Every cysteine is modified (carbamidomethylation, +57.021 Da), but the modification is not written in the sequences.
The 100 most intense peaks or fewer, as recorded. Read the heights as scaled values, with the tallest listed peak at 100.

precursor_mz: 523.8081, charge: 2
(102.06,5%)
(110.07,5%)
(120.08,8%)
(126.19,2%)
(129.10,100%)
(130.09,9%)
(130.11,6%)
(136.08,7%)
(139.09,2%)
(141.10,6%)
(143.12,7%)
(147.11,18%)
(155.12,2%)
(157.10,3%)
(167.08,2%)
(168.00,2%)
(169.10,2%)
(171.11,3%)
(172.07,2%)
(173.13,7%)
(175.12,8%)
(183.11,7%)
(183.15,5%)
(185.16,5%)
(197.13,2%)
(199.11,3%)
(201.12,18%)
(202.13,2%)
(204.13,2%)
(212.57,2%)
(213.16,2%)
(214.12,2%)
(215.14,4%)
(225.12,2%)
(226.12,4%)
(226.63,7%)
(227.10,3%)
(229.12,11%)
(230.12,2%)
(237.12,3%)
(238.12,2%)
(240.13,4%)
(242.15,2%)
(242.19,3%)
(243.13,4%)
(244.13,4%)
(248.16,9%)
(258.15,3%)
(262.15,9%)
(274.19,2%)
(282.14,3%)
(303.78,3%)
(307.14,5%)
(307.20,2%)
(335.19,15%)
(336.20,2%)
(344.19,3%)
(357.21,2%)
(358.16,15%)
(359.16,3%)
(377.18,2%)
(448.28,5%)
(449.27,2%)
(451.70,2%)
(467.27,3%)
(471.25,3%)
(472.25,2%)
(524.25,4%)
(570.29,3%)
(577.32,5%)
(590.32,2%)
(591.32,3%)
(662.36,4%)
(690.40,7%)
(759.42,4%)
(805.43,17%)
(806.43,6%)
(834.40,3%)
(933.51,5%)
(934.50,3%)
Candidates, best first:
#1 IKDLELSTK	99%
Calculated mass: 1045.6019 Da
Error: -0.3 ppm
Matched intensity: 51%
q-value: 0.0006
From protein: RH13070p (mRpS28, Q8SX15)
Residues the ladder does not order: none
Identified fragments:
m/z 102.06: immonium E
m/z 129.10: y1-H2O+
m/z 130.09: y1-NH3+
m/z 130.11: y1-H2O+ iso1
m/z 147.11: y1+
m/z 242.19: b2+
m/z 248.16: y2+
m/z 335.19: y3+
m/z 336.20: y3+ iso1
m/z 357.21: b3+
m/z 358.16: internal DLE
m/z 359.16: internal DLE iso1
m/z 448.28: y4+
m/z 467.27: y8++
m/z 471.25: internal DLEL
m/z 577.32: y5+
m/z 690.40: y6+
m/z 805.43: y7+
m/z 806.43: y7+ iso1
m/z 933.51: y8+

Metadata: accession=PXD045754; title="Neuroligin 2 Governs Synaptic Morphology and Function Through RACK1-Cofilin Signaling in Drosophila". Sample species: Drosophila melanogaster. The study asks how Drosophila Neuroligin 2 (DNlg2) controls F-actin assembly at the neuromuscular junction. Mass spectrometry was used to find DNlg2-interacting proteins. One experiment used GFP-Trap pull-down of EGFP-tagged DNlg2 against a GFP-only control. The other used GST pull-downs of the extracellular and intracellular DNlg2 fragments incubated with adult fly head lysate. Pull-down of protein complexes from Drosophila adult head lysates with GFP-Trap agarose or GST antibody plus Protein A/G agarose; trypsin digestion; LC-MS/MS on Q Exactive; searched against UniProt Drosophila proteins. Sample details: extract: affinity pull-down. The protein sample was treated with trypsin for digestion. The instrument was Q Exactive, and the fragmentation method was HCD.